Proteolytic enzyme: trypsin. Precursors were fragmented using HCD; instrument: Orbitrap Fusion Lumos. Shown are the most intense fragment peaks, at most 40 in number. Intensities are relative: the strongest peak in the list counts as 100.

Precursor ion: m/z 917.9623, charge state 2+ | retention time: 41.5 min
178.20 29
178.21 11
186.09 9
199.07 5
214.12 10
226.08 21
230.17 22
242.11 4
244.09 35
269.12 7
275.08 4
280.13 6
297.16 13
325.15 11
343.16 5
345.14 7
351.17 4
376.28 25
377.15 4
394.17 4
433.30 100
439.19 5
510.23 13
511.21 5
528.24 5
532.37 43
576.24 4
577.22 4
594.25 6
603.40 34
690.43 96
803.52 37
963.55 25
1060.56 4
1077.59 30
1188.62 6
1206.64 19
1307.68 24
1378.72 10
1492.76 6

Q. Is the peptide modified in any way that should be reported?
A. Yes, the following: carbamidomethylation on C9 and a TMT 6/10/11-plex tag on K15.

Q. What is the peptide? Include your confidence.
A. {"ENVNATENC[Carbamidomethyl]ISAVGK[TMT6plex]": "99%"}

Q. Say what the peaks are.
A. internal NA (186.09), internal NV (214.12), b2-H2O (226.08), intact tag (230.17), b2 (244.09), internal NC[Carbamidomethyl] (275.08), b3-H2O (325.15), b3 (343.16), internal TEN (345.14), y1 (376.28), y2 (433.30), b4-H2O (439.19), b5-H2O (510.23), b5-NH3 (511.21), b5 (528.24), y3 (532.37), y4 (603.40), y5 (690.43), y6 (803.52), y7 (963.55), y8-NH3 (1060.56), y8 (1077.59), y9-H2O (1188.62), y9 (1206.64), y10 (1307.68), y11 (1378.72), y12 (1492.76)

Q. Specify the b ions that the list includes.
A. b2, b3 and b5.